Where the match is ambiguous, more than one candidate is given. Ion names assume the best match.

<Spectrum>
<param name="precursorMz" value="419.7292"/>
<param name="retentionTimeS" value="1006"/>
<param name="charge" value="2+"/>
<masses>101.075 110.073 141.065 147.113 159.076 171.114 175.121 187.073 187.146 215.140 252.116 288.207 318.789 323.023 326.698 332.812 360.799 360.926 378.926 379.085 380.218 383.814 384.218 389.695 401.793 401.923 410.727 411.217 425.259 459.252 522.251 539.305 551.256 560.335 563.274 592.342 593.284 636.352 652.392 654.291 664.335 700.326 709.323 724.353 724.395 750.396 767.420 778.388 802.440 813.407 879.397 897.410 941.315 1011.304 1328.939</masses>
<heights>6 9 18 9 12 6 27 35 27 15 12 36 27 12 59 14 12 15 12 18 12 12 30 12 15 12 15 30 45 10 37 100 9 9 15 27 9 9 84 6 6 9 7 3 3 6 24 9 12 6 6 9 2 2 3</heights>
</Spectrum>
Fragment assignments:
mz,ion
110.073,immonium H
159.076,a2
175.121,y1
187.073,b2
288.207,y2
326.698,y5++
384.218,y6++
410.727,prec-H2O++
411.217,prec-NH3++
425.259,y3
539.305,y4
551.256,b5
636.352,a6
652.392,y5
664.335,b6
750.396,y6-NH3
767.420,y6
Likeliest peptide: ADLNHLR
Confidence: firm, 99%
Mods: none; Precursor mass error: -2.2 ppm; Explained intensity: 54%; Bonds covered: 6 of 6; Source protein: Ras-related protein like (CEY00_Acc27759, A0A2R6PLD8); Order not shown by the fragments: none

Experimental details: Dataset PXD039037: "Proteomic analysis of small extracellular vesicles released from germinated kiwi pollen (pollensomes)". The sample analysed here came from Actinidia chinensis. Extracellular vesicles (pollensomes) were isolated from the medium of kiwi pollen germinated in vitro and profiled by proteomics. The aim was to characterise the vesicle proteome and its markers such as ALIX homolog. Conditions of this sample: material: extracellular vesicles from pollen; treatment: germinated pollen; medium: germination medium (10% sucrose, boric acid, calcium nitrate). The proteins were cleaved with trypsin. The data come from TripleTOF 6600.